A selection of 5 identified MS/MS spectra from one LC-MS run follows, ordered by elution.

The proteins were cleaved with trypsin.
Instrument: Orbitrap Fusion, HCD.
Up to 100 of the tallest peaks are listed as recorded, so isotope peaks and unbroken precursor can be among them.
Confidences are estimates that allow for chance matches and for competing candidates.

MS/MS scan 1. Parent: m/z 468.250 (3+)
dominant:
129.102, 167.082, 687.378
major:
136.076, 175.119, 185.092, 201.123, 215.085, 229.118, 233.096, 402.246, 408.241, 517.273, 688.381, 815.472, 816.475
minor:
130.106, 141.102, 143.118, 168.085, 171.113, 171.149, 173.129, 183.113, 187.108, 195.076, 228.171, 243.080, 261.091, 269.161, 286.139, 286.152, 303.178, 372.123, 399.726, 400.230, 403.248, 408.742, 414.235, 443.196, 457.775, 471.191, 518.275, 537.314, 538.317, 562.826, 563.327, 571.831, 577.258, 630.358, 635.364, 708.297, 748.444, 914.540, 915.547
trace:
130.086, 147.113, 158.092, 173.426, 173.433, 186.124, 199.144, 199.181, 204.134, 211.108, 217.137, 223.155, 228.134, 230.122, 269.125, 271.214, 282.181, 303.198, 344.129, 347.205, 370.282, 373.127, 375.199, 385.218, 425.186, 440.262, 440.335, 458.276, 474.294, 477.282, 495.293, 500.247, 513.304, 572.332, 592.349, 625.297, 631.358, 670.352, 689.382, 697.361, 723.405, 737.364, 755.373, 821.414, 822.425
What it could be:
#1 EMEVVKGLNVER: 99%
Backbone bonds with an ion: 7 of 11
Residues whose order the peaks leave open: E1-M2, E3-V4, N9-E11
Marked peaks: 158.092 = y1-NH3; 175.119 = y1; 233.096 = a2; 243.080 = b2-H2O; 261.091 = b2; 286.152 = y2-H2O; 372.123 = b3-H2O; 373.127 = b3-H2O+i; 385.218 = y3-H2O; 399.726 = y7-NH3(2+); 400.230 = y7-NH3(2+)+i; 408.241 = y7(2+); 408.742 = y7(2+)+i; 457.775 = y8(2+); 458.276 = y8(2+)+i; 471.191 = b4-H2O; 500.247 = y4-NH3; 517.273 = y4; 518.275 = y4+i; 562.826 = y10-H2O(2+); 563.327 = y10-H2O(2+)+i; 571.831 = y10(2+); 572.332 = y10(2+)+i; 630.358 = y5; 631.358 = y5+i; 670.352 = y6-NH3; 687.378 = y6; 688.381 = y6+i; 689.382 = y6+2i; 755.373 = b7-H2O; 815.472 = y7; 816.475 = y7+i; 914.540 = y8; 915.547 = y8+i

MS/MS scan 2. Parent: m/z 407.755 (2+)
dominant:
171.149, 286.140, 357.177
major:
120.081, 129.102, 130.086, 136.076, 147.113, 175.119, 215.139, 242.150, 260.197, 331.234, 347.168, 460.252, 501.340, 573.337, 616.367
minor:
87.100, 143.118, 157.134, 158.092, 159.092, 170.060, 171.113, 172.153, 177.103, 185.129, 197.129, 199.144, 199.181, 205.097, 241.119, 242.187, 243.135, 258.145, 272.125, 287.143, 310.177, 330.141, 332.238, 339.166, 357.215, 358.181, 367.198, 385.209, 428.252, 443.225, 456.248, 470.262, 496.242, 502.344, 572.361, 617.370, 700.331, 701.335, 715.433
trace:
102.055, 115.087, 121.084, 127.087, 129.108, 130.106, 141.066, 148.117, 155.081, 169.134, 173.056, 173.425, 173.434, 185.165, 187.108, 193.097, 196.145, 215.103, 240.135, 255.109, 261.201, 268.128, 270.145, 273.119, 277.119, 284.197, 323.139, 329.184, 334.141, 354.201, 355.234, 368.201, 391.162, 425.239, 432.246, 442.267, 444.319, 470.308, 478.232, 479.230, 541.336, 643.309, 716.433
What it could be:
#1 VVDGLALK: 98%
Backbone bonds with an ion: 7 of 7
Residues whose order the peaks leave open: none
Marked peaks: 129.102 = y1-H2O; 130.086 = y1-NH3; 130.106 = y1-H2O+i; 147.113 = y1; 148.117 = y1+i; 171.149 = a2; 172.153 = a2+i; 199.144 = b2; 242.150 = int GLA; 242.187 = y2-H2O; 260.197 = y2; 261.201 = y2+i; 272.125 = int VDG; 286.140 = int DGL; 287.143 = int DGL+i; 331.234 = y3; 332.238 = y3+i; 355.234 = int GLAL; 357.177 = int DGLA; 358.181 = int DGLA+i; 385.209 = int VDGL; 444.319 = y4; 501.340 = y5; 502.344 = y5+i; 616.367 = y6; 617.370 = y6+i; 715.433 = y7; 716.433 = y7+i

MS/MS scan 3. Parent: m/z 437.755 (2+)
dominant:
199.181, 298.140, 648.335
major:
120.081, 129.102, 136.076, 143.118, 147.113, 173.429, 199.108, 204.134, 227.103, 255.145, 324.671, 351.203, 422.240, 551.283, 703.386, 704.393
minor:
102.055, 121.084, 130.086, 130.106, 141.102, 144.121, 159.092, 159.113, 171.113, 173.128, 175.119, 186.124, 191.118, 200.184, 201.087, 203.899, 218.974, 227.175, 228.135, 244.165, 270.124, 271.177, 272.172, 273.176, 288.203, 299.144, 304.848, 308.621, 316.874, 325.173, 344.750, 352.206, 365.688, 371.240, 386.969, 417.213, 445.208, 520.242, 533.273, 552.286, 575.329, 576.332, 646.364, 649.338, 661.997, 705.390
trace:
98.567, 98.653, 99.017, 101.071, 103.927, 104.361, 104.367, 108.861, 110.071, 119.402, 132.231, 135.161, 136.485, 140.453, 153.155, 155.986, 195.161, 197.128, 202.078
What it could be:
#1 ILPEAFGK: 95%
Backbone bonds with an ion: 6 of 7
Residues whose order the peaks leave open: none
Marked peaks: 102.055 = imm E; 120.081 = imm F; 121.084 = imm F+i; 129.102 = y1-H2O; 130.086 = y1-NH3; 130.106 = y1-H2O+i; 147.113 = y1; 186.124 = y2-H2O; 199.108 = int PE-CO; 199.181 = a2; 200.184 = a2+i; 201.087 = int EA; 204.134 = y2; 227.103 = int PE; 227.175 = b2; 298.140 = int PEA; 299.144 = int PEA+i; 324.671 = y6(2+); 325.173 = y6(2+)+i; 351.203 = y3; 352.206 = y3+i; 422.240 = y4; 445.208 = int PEAF; 533.273 = y5-H2O; 551.283 = y5; 552.286 = y5+i; 648.335 = y6; 649.338 = y6+i

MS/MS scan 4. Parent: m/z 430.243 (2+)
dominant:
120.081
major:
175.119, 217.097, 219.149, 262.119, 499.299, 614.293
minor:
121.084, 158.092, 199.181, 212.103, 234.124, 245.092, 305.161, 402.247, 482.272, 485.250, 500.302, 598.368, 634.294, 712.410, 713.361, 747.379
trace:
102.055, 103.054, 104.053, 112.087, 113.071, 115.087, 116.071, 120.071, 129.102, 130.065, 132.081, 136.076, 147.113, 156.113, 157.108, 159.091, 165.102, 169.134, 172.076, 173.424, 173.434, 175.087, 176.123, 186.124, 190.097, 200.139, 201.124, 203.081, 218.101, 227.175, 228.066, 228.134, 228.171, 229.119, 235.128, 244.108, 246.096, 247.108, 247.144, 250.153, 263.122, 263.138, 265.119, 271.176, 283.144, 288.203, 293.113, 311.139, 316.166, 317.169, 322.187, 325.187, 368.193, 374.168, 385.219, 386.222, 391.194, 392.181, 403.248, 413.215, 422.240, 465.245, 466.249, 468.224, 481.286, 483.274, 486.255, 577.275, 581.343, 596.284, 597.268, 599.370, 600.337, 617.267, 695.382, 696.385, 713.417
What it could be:
#1 FNVPNLR: 98%
Backbone bonds with an ion: 6 of 6
Residues whose order the peaks leave open: none
Marked peaks: 112.087 = imm R-NH3; 120.081 = imm F; 121.084 = imm F+i; 157.108 = y1-H2O; 158.092 = y1-NH3; 175.119 = y1; 176.123 = y1+i; 200.139 = int NL-CO; 212.103 = int PN; 228.134 = int NL; 234.124 = a2; 235.128 = a2+i; 244.108 = b2-H2O; 245.092 = b2-NH3; 246.096 = b2-NH3+i; 250.153 = y4(2+); 262.119 = b2; 263.122 = b2+i; 271.176 = y2-NH3; 288.203 = y2; 325.187 = int PNL; 385.219 = y3-NH3; 386.222 = y3-NH3+i; 402.247 = y3; 403.248 = y3+i; 481.286 = y4-H2O; 482.272 = y4-NH3; 483.274 = y4-NH3+i; 499.299 = y4; 500.302 = y4+i; 581.343 = y5-NH3; 598.368 = y5; 599.370 = y5+i; 695.382 = y6-NH3; 696.385 = y6-NH3+i; 712.410 = y6; 713.417 = y6+i

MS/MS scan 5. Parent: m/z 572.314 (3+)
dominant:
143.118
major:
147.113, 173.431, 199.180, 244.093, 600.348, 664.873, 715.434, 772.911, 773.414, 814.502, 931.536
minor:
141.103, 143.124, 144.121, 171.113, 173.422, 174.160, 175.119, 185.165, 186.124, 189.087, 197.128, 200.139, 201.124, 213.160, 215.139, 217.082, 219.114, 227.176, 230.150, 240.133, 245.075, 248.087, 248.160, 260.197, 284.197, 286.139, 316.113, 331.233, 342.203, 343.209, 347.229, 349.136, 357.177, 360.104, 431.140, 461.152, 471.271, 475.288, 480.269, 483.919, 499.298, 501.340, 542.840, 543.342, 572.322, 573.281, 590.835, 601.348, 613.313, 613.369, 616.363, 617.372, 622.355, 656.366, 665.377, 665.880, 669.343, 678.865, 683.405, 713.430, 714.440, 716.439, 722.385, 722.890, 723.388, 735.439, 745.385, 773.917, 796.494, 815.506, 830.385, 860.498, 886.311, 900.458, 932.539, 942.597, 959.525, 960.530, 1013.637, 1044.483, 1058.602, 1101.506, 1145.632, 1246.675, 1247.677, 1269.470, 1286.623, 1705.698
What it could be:
#1 GITDEDAAKVVDGLALK: 99%
Backbone bonds with an ion: 14 of 16
Residues whose order the peaks leave open: G1-I2, G13-L14
Marked peaks: 143.118 = a2; 144.121 = a2+i; 147.113 = y1; 171.113 = b2; 260.197 = y2; 286.139 = int DGL; 316.113 = int EDA; 331.233 = y3; 357.177 = int DGLA; 360.104 = int DED; 431.140 = int DEDA; 461.152 = int TDED; 501.340 = y5; 542.840 = y11(2+); 543.342 = y11(2+)+i; 600.348 = y12(2+); 616.363 = y6; 617.372 = y6+i; 656.366 = y13-NH3(2+); 664.873 = y13(2+); 665.377 = y13(2+)+i; 665.880 = y13(2+)+2i; 715.434 = y7; 716.439 = y7+i; 722.385 = y14(2+); 722.890 = y14(2+)+i; 723.388 = y14(2+)+2i; 772.911 = y15(2+); 773.414 = y15(2+)+i; 773.917 = y15(2+)+2i; 796.494 = y8-H2O; 814.502 = y8; 815.506 = y8+i; 942.597 = y9; 1013.637 = y10